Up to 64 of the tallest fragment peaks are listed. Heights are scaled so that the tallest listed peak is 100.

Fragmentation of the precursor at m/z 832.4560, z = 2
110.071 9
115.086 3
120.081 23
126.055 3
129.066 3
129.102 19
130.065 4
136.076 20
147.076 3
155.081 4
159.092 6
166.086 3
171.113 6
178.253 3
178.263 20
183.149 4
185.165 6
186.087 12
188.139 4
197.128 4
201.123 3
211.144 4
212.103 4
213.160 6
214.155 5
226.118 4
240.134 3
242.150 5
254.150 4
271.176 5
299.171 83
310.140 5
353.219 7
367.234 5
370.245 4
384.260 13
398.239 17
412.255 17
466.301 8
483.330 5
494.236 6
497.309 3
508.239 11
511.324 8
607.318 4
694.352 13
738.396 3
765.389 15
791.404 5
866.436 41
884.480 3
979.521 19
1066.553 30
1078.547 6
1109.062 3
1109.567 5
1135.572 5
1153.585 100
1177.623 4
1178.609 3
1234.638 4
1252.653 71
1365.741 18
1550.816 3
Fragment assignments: y4 (494.236) | y5 +L (607.318) | y6 +S (694.352) | y7 +A (765.389) | y8 +T (866.436) | y9 +I (979.521) | y10 +S (1066.553) | y11 +S (1153.585) | y12 +V (1252.653) | y13 +I (1365.741) | y15 +GQ (1550.816) | b2 +IG (171.113) | b3 +Q (299.171) | b4 +I (412.255) | b5 +V (511.324) | y11-H2O (1135.572) | y12-H2O (1234.638) | y14-H2O++ (738.396) | a3 (271.176) | a4 (384.260) | a5 (483.330) | int. IV-CO (185.165) | int. GQ (186.087) | int. SI (201.123) | int. IV (213.160) | int. QI-CO (214.155) | int. QI (242.150) | int. GQIV (398.239) | imm. F (120.081)
Best hit: IGQIVSSITASLRFDG (secure, 99%)
Mods: none
Elemental formula: C73H122N20O24
Precursor error: +2.0 ppm
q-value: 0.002
Order not shown by the fragments: R13-G16

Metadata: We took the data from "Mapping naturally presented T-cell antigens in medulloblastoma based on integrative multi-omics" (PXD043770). Species: Homo sapiens. Conditions of this sample: material: brain tumor tissue; clinical group: medulloblastoma; extract: HLA class II immunoprecipitation (Tü39 and L243). Note that the peptides were measured with no protease digestion. Instrument: Orbitrap Fusion Lumos; fragmentation: HCD.